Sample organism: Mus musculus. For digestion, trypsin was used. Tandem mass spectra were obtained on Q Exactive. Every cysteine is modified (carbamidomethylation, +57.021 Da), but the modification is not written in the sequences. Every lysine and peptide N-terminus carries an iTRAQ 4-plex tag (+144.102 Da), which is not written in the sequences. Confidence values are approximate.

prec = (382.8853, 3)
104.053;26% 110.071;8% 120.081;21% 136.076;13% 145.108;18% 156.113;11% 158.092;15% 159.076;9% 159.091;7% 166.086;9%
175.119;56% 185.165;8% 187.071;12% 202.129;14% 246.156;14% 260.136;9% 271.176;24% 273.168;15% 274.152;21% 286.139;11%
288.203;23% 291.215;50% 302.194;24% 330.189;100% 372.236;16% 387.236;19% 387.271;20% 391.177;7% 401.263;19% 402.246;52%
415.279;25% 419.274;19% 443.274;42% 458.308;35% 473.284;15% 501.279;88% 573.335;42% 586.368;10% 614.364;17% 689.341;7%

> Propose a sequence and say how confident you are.
GQIMDAVIR, probability 0.99

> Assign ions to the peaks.
Imm-M at 104.05 | tag ion at 145.11 | y1-NH3 at 158.09 | int. DA-CO at 159.08 | y1 at 175.12 | int. DA at 187.07 | b1 at 202.13 | y2-NH3 at 271.18 | int. DAV at 286.14 | y2 at 288.20 | a2 at 302.19 | b2 at 330.19 | y3 at 387.27 | a3 at 415.28 | b3 at 443.27 | y4 at 458.31 | y5 at 573.34 | b5 at 689.34

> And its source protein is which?
Catechol O-methyltransferase (Comt, O88587), residues 90 to 98.

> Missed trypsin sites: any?
No site was missed.

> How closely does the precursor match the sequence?
The calculated m/z comes out at 382.8856, for an error of -0.7 ppm.

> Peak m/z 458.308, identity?
m/z 458.308, ion y4, the last 4 residues (AVIR), charge 1+.